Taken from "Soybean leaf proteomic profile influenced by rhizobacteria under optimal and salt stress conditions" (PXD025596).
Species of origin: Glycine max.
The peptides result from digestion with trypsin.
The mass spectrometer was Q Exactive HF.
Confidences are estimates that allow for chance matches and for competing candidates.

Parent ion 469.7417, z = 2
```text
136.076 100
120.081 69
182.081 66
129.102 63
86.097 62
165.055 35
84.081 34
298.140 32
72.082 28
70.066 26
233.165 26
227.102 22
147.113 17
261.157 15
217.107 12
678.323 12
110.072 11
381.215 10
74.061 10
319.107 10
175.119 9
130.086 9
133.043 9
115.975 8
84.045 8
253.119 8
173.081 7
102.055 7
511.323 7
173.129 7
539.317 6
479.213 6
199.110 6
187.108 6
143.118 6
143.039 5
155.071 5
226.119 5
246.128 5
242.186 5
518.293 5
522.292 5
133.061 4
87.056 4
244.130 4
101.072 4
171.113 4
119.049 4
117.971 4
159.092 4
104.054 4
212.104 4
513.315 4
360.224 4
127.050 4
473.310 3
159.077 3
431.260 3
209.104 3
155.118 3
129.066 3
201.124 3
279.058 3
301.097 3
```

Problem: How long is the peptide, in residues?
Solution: Residues: 8.

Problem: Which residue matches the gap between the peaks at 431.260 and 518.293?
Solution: The two peaks differ by 87.033; this matches serine (S), residue mass 87.032.

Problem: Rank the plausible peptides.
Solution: FLC[Carbamidomethyl]SAVNK
Certainty: secure, 99%

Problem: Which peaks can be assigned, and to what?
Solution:
| m/z | ion |
|---|---|
| 72.082 | imm(V) |
| 84.081 | imm(K-NH3) |
| 86.097 | imm(L/I) |
| 87.056 | imm(N) |
| 120.081 | imm(F) |
| 129.102 | y1-H2O |
| 130.086 | y1-NH3 |
| 133.043 | imm(C(cam)) |
| 147.113 | y1 |
| 233.165 | a2 |
| 244.130 | y2-NH3 |
| 261.157 | b2 |
| 301.097 | int(C[Carbamidomethyl]SA-H2O) |
| 319.107 | int(C[Carbamidomethyl]SA) |
| 360.224 | y3 |
| 431.260 | y4 |
| 518.293 | y5 |
| 678.323 | b6 |

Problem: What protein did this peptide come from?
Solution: Fructose-1,6-bisphosphatase, cytosolic (LOC100812684, I1LDG8), residues 46 to 53; number of other genes with the same peptide: 2.

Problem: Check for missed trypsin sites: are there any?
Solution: No.

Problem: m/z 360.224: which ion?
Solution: Ion y3 is the peak at m/z 360.224: the last 3 residues (VNK), charge 1+.